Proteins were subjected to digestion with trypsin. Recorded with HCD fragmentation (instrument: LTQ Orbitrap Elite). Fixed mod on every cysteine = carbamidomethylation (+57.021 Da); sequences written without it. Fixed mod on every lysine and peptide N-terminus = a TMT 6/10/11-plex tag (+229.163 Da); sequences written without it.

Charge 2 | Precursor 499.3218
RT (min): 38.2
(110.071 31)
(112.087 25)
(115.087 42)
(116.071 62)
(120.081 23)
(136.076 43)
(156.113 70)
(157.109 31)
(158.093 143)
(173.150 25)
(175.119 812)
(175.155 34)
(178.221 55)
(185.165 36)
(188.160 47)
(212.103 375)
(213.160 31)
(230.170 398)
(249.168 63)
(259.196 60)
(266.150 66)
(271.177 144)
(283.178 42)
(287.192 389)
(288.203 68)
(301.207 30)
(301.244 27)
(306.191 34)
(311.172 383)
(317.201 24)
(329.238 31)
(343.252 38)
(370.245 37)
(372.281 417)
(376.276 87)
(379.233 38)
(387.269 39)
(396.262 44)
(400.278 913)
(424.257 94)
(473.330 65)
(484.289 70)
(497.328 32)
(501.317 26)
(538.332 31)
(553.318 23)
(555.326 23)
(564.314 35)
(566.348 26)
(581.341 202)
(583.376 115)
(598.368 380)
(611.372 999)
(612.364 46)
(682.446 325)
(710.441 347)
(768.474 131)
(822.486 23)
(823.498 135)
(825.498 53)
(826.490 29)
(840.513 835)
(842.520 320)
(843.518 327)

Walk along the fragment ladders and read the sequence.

Precursor m/z 499.3218, charge 2+, neutral mass 996.629 Da.

Start at 19.018 (water plus a proton) and follow the y series from the C-terminus:
y1 175.119: +156.101 = R
y2 288.203: +113.084 = L/I
y3 387.269: +99.066 = V
y4 501.317: +114.048 = N
y5 598.368: +97.051 = P
Delta (MH+ - last y): 399.27 = a gap, perhaps A + V, or G + L/I, after taking off the terminal +229.16

b series read N-terminus first; origin at a proton (1.007):
b1 287.192: +286.185 = G with the terminal +229.16
b2 400.278: +113.086 = L/I
b3 497.328: +97.050 = P
b4 611.372: +114.044 = N
b5 710.441: +99.069 = V
Difference between MH+ less water and the last b ion: 269.18 = a gap, perhaps L/I + R

The peptide in the match is GIPNVLR, at 996.628 Da by calculation. The steps do not tell L from I, so the letters chosen there are not shown by the ladders.

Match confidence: confident, 99%
Interpreted peaks:
* 175.119 = y1
* 288.203 = y2
* 387.269 = y3
* 501.317 = y4
* 598.368 = y5
* 287.192 = b1
* 400.278 = b2
* 497.328 = b3
* 611.372 = b4
* 710.441 = b5
* 157.109 = y1-18
* 158.093 = y1-17
* 271.177 = y2-17
* 370.245 = y3-17
* 484.289 = y4-17
* 581.341 = y5-17
* 259.196 = a1
* 372.281 = a2
* 583.376 = a4
* 682.446 = a5
* 185.165 = int(VL-28)
* 212.103 = int(PN)
* 213.160 = int(VL)
* 311.172 = int(PNV)
* 424.257 = int(IPNV)
* 112.087 = imm(R-17)
* 230.170 = whole tag